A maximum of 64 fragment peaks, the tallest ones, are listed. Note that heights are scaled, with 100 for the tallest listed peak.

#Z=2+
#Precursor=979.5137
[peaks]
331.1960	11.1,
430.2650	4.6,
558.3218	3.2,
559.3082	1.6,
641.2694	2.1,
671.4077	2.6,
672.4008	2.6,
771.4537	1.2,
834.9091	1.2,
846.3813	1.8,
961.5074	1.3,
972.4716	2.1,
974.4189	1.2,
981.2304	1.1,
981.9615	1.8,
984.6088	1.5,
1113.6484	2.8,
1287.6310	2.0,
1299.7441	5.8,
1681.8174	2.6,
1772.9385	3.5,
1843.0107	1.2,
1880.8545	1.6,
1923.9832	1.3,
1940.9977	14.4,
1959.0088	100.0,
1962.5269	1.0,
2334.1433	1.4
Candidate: NAEGTWSVEK[hydroxyisobutyryl]VIQVPSK
Chance of being right: 90%
Alternative assignments: none close
PTMs: hydroxyisobutyrylation on K10; Matched intensity: 23%; Protein match: Methanethiol oxidase (Selenbp1, P17563); Location: 280-296; Organism: Mus musculus; Order not shown by the fragments: N1-A2, E3-W6, S7-V8, K10-V11, P15-K17
Peak labels:
- y3, 331.1960
- y4, 430.2650
- y5, 558.3218
- y6, 671.4077
- y8, 984.6088
- y9, 1113.6484
- y11, 1299.7441
- y15, 1772.9385
- b9, 974.4189
- b11, 1287.6310
- b6-H2O, 641.2694

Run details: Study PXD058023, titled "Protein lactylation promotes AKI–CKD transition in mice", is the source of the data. The sample derives from Mus musculus. Conditions of this sample: material: kidney. Cleaved with trypsin. These spectra were measured on timsTOF Pro. Multiply charged fragments may be listed at their singly charged m/z, since the data were charge-deconvoluted.